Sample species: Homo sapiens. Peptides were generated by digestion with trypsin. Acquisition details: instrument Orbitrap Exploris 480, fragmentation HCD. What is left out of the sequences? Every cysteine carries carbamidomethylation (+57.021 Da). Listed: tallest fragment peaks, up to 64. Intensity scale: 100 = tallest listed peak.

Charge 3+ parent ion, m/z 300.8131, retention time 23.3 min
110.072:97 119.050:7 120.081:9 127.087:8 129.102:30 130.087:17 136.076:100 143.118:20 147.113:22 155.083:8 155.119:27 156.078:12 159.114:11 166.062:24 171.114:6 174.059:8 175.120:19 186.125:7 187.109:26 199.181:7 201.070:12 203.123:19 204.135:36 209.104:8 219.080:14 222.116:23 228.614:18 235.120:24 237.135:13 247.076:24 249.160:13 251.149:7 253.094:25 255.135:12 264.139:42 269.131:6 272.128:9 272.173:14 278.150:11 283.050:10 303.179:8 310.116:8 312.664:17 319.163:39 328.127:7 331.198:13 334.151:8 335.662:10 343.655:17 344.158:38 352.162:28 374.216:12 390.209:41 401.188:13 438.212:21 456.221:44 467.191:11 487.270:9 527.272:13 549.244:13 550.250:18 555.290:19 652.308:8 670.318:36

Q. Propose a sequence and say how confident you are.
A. VMDVHDGK
Assignment confidence: very high
Alternatives: none

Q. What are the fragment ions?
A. 110.072 is imm. H; 129.102 is y1-H2O; 130.087 is y1-NH3; 147.113 is y1; 186.125 is y2-H2O; 187.109 is y2-NH3; 203.123 is a2; 204.135 is y2; 228.614 is y4²⁺; 278.150 is y5²⁺; 310.116 is internal HDG; 319.163 is y3; 335.662 is y6²⁺; 352.162 is internal DVH; 438.212 is y4-H2O; 456.221 is y4; 467.191 is internal DVHD; 555.290 is y5; 652.308 is y6-H2O; 670.318 is y6

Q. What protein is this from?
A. Keratin, type I cytoskeletal 14 (KRT14, P02533), residues 452 to 459.

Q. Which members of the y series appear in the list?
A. y1, y2, y3, y4, y5 and y6.

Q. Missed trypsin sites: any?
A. None were missed.